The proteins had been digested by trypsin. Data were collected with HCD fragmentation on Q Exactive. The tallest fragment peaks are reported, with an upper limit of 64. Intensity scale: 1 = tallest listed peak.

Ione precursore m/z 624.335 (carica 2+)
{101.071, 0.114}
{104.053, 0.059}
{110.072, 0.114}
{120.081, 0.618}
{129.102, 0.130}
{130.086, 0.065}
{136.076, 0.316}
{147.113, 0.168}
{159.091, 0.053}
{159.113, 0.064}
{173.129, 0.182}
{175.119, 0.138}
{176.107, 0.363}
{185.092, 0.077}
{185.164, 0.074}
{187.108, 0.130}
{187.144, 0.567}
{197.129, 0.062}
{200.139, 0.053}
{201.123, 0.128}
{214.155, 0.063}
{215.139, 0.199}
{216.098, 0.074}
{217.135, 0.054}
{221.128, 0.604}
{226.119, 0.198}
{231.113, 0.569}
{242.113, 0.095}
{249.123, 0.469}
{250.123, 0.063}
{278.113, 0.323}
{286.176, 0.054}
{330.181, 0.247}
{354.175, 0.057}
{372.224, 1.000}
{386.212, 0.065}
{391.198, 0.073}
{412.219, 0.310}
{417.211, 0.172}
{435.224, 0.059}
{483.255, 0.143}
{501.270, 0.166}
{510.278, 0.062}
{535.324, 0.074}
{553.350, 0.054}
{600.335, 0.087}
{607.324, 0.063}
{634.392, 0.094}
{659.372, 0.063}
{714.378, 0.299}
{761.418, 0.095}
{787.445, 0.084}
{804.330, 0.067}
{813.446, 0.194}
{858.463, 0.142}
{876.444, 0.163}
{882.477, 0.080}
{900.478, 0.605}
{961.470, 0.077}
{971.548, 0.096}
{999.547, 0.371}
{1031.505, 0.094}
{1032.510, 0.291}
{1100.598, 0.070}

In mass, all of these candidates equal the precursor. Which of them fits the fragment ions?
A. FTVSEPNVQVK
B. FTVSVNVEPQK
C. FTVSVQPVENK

Result: B, FTVSVNVEPQK. Ion matches (b and y): 7 for A, 12 for B and 9 for C.

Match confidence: 0.99
Fragment assignments: 372.224 is y3, 120.081 is imm(F), 900.478 is y8, 221.128 is a2, 231.113 is b2-H2O, 249.123 is b2, 999.547 is y9, 714.378 is y6, 330.181 is b3-H2O, 226.119 is int PQ, 813.446 is y7, 173.129 is int TV-CO, 417.211 is b4-H2O, 147.113 is y1, 501.270 is y4, 876.444 is b8, 483.255 is y4-H2O, 129.102 is y1-H2O, 187.108 is int VS, 201.123 is int TV, 101.071 is imm(Q), 600.335 is y5, 1100.598 is y10, 130.086 is y1-NH3, 159.113 is int VS-CO, 435.224 is b4, 286.176 is int VSV